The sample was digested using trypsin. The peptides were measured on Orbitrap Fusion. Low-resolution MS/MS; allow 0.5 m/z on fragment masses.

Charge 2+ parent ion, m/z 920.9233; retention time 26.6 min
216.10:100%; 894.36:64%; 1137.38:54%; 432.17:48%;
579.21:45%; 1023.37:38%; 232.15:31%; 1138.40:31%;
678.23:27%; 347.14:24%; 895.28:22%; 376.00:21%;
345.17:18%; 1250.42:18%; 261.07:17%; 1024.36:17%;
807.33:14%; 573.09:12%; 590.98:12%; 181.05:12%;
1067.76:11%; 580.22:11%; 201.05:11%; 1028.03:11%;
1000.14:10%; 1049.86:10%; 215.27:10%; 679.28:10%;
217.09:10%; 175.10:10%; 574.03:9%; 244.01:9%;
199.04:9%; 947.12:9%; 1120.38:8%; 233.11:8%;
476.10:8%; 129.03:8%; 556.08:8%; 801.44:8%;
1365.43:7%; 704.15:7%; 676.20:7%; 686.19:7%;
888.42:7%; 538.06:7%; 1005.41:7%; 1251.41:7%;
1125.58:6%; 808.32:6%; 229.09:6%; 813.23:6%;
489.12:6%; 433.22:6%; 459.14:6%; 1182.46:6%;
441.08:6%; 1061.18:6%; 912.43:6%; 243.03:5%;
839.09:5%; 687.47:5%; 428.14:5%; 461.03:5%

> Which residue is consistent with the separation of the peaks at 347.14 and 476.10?
They sit 128.96 apart, and that matches glutamate (E) (residue mass 129.04).

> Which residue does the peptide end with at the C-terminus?
Arginine [R].

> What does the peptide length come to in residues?
The peptide has 16 residues.

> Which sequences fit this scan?
SQMEDLNESEVFSLGR (confidence 0.99)

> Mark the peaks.
y1 175.10, b2-NH3 199.04, b2 216.10, y2 232.15, y3 345.17, b3 347.14, y4 432.17, y4+i 433.22, b4-NH3 459.14, b4 476.10, b5-H2O 573.09, y5 579.21, y5+i 580.22, b5 590.98, a6 676.20, y6 678.23, y6+i 679.28, b6-H2O 686.19, b6 704.15, b7-NH3 801.44, y7 807.33, y7+i 808.32, y14^2 813.23, y8 894.36, y8+i 895.28, b8 947.12, y9-H2O 1005.41, y9 1023.37, y9+i 1024.36, y10-NH3 1120.38, y10 1137.38, y10+i 1138.40, y11 1250.42, y11+i 1251.41, y12 1365.43